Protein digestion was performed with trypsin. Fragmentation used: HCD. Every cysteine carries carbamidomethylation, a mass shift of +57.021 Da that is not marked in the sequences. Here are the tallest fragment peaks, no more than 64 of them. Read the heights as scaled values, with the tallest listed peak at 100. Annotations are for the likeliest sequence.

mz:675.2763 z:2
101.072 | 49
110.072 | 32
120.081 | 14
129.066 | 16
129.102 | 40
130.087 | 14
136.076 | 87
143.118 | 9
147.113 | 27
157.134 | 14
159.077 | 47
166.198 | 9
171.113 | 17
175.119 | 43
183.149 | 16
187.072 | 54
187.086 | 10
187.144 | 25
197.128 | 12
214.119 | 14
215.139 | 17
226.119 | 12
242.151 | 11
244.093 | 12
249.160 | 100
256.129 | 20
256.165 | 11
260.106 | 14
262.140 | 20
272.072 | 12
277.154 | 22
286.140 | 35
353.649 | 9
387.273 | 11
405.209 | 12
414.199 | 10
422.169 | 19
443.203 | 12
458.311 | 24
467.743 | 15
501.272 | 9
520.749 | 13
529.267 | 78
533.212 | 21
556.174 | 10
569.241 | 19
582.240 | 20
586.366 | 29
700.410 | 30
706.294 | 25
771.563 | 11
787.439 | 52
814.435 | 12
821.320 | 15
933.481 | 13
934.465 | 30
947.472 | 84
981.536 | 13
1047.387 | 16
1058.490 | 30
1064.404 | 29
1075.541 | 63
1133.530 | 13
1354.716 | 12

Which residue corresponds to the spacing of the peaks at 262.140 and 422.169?
Spacing 160.029 -> cysteine (C) with carbamidomethylation, residue mass 160.031.

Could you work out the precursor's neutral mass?
With 1.00728 as the proton mass, (m/z − 1.00728) × 2 = 1348.538 Da.

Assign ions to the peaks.
110.072 -> imm H | 120.081 -> imm F | 129.102 -> y1-H2O | 130.087 -> y1-NH3 | 147.113 -> y1 | 159.077 -> a2 | 187.072 -> b2 | 262.140 -> y2 | 286.140 -> b3 | 353.649 -> y5(2+) | 414.199 -> internal AVNE | 422.169 -> y3 | 569.241 -> y4 | 582.240 -> y9(2+) | 706.294 -> y5 | 821.320 -> y6 | 1047.387 -> y8-NH3 | 1064.404 -> y8

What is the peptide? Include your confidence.
1) DAVNEDHFCDK 99%

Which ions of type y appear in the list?
y1, y2, y3, y4, y5, y6, y8 and y9.

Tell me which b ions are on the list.
b2 and b3.